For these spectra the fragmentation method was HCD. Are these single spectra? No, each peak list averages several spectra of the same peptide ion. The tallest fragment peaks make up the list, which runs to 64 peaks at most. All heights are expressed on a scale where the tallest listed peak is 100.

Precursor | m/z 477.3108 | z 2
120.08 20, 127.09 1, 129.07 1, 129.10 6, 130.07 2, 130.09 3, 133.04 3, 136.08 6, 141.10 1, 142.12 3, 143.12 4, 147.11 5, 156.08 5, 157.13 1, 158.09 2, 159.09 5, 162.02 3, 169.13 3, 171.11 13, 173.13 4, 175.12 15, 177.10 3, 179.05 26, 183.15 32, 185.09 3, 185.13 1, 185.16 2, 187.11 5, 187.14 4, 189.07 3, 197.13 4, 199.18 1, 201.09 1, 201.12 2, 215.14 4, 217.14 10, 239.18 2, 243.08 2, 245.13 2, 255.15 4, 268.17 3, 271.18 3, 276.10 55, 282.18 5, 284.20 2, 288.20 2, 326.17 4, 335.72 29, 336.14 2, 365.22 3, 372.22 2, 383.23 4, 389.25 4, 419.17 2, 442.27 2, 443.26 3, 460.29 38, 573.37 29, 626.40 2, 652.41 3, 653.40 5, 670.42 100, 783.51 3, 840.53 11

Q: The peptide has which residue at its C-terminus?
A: Residue: arginine (R).

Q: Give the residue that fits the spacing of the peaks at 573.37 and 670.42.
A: The separation is 97.05, consistent with proline (P) at residue mass 97.05.

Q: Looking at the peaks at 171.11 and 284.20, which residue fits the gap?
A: The match is leucine or isoleucine (L/I): gap 113.09, residue mass 113.08.

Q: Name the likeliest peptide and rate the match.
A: IGIPLATIR, confident

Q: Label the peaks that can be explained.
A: 175.12: y1+ | 288.20: y2+ | 389.25: y3+ | 460.29: y4+ | 573.37: y5+ | 670.42: y6+ | 335.72: y6++ | 783.51: y7+ | 840.53: y8+ | 171.11: b2+ | 284.20: b3+ | 158.09: y1-NH3+ | 271.18: y2-NH3+ | 372.22: y3-NH3+ | 442.27: y4-H2O+ | 443.26: y4-NH3+ | 652.41: y6-H2O+ | 653.40: y6-NH3+ | 143.12: a2+ | 157.13: LA-CO internal | 185.13: LA internal | 187.14: TI-CO internal | 197.13: TI-H2O internal | 215.14: TI internal | 268.17: GIP internal | 282.18: PLA internal | 383.23: PLAT internal

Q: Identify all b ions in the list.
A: b2 and b3.

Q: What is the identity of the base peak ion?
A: The peak at m/z 670.42 belongs to y6+, i.e. the last 6 residues (PLATIR), charge 1+.